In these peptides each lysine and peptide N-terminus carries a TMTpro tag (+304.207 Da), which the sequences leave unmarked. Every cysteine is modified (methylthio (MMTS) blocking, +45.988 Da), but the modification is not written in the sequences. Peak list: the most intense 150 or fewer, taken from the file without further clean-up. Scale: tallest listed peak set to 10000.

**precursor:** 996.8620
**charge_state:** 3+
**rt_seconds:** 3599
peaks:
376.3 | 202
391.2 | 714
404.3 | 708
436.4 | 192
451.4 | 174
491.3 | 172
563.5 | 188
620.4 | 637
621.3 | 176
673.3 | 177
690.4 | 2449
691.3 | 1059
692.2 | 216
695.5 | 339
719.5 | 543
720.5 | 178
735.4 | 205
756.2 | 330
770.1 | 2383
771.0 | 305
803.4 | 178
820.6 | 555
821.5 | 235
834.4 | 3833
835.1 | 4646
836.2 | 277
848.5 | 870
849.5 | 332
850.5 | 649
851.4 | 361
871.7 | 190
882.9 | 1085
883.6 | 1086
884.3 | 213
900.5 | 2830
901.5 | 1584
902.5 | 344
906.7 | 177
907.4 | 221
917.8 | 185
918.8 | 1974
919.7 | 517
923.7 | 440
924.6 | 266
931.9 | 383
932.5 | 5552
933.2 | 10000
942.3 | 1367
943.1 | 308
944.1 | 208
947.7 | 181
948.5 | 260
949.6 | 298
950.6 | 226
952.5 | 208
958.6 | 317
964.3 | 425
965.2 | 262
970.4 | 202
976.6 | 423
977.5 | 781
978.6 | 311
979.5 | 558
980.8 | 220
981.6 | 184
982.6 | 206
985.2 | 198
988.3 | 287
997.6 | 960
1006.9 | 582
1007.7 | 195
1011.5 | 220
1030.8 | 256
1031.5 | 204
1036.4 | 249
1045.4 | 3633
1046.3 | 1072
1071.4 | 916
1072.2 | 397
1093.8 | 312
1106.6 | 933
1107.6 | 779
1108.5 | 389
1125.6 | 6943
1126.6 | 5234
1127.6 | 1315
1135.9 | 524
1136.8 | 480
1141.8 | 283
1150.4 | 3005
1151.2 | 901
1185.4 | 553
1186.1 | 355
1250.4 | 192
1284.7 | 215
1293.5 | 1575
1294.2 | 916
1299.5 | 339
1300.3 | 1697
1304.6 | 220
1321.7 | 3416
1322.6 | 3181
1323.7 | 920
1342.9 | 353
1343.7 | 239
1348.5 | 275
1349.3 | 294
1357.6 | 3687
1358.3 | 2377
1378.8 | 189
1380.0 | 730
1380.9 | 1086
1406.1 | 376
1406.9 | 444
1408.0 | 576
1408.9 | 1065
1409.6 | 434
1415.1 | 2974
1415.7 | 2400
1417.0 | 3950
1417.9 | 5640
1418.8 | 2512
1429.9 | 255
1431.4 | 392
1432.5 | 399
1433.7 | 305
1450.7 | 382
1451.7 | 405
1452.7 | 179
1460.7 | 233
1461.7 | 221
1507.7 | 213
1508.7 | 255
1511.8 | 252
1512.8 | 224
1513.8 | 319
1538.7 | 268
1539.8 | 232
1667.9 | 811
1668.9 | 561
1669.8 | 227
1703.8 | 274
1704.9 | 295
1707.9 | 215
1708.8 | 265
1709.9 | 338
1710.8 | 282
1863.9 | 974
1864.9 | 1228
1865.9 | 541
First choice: VSEVEEEKEPVPQPLPSDDTR [firm]
Precursor mass error: +1.9 ppm; Share of listed intensity explained: 46%; Protein match: U4/U6.U5 tri-snRNP-associated protein 1 (SART1, O43290); Protein's organism: Homo sapiens; Order taken from the database: P12-Q13, P16-D18, T20-R21
What each peak is: 1125.6 (y10), 932.5 (b11++), 1126.6 (y10 13C), 834.4 (b9++), 1357.6 (b19++), 1045.4 (b13++), 1321.7 (y12), 1322.6 (y12 13C), 1150.4 (b15++), 900.5 (y8), 690.4 (y6), 770.1 (b8++), 901.5 (y8 13C), 1293.5 (y20++), 942.3 (y14++), 882.9 (b10++), 691.3 (y6 13C), 1863.9 (b11), 1106.6 (b7), 1071.4 (y16++), 848.5 (b5), 1667.9 (b9), 977.5 (b6), 1107.6 (b7 13C), 391.2 (y3), 404.3 (b1), 620.4 (b3), 1668.9 (b9 13C), 1185.4 (y18++), 719.5 (b4), 1451.7 (y13 13C), 1450.7 (y13), 849.5 (b5 13C), 978.6 (b6 13C), 1538.7 (b8), 1539.8 (b8 13C), 376.3 (a1), 720.5 (b4 13C), 803.4 (y7), 621.3 (b3 13C), 491.3 (b2)

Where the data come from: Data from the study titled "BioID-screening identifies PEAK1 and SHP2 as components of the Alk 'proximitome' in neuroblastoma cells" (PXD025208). Sample origin: Homo sapiens. Protease: trypsin. Note that the data were acquired on Orbitrap Fusion Lumos with CID fragmentation. The fragment scans are low resolution (about ±0.5 m/z).